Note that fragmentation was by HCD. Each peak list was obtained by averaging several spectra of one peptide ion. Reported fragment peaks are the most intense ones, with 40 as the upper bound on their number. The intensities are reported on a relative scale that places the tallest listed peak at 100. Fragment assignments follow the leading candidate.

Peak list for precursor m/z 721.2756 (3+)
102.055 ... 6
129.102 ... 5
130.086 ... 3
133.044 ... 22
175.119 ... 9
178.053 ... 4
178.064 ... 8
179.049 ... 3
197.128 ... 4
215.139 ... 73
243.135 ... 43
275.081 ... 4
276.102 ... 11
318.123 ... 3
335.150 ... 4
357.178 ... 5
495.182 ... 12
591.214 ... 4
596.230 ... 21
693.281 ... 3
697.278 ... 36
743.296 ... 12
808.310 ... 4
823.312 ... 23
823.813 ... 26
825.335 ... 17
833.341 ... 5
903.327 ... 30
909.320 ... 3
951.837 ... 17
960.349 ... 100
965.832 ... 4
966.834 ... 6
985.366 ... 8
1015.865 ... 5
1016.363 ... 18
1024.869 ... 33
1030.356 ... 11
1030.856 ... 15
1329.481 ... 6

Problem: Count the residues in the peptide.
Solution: The peptide has 16 residues.

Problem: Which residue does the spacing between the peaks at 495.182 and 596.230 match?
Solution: The gap equals 101.048 and corresponds to threonine (T), which has a residue mass of 101.048.

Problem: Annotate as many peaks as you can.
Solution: 175.119 is y1 +R, 335.150 is y2 +C[+57.0215], 495.182 is y3 +C[+57.0215], 596.230 is y4 +T, 697.278 is y5 +T, 825.335 is y6 +Q, 985.366 is y7 +C[+57.0215], 1329.481 is y10 +PSC[+57.0215], 743.296 is y11²⁺ +R, 823.312 is y12²⁺ +C[+57.0215], 903.327 is y13²⁺ +C[+57.0215], 960.349 is y14²⁺ +N, 1024.869 is y15²⁺ +E, 243.135 is b2 +LE, 357.178 is b3 +N, 833.341 is b6 +C[+57.0215]C[+57.0215]R, 318.123 is y2-NH3, 808.310 is y6-NH3, 951.837 is y14-NH3²⁺, 1015.865 is y15-H2O²⁺, 1016.363 is y15-NH3²⁺, 215.139 is a2, 275.081 is internal-NC[+57.0215], 591.214 is internal-NC[+57.0215]C[+57.0215]R, 102.055 is imm. E, 133.044 is imm. C(cam), 823.813 is y12²⁺+i

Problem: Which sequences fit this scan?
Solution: LENC[+57.0215]C[+57.0215]RPSC[+57.0215]C[+57.0215]QTTC[+57.0215]C[+57.0215]R, probability 0.99